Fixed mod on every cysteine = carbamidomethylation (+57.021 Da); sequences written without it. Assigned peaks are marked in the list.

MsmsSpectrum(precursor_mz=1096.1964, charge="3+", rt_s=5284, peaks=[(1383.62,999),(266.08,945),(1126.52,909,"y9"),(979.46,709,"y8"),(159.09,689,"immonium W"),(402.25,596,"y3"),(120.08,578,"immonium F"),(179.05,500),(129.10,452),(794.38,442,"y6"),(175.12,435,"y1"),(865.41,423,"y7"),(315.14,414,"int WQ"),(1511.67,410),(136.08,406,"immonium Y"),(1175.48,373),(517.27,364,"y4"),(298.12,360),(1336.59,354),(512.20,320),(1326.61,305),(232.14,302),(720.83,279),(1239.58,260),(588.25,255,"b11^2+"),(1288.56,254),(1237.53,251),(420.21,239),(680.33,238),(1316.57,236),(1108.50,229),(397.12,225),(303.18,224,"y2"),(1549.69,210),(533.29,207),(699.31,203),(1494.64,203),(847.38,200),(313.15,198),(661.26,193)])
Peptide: SGSPTEKETEEITSLWQGSLFNANYDVQR
P(correct): 90%
Modifications: none
Theoretical neutral mass: 3285.5426 Da
Matched intensity: 42%
Order not fixed by the main ion series: S1-E11, I12-L20, N24-Y25

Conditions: Source species: Homo sapiens. Sample details: clinical group: histologically normal; time: fetal; material: liver; extract: basic reversed-phase peptide fractionation; method: basic reversed-phase fractionation, LTQ Orbitrap Elite; fraction: 27. Ion dissociation was performed by HCD.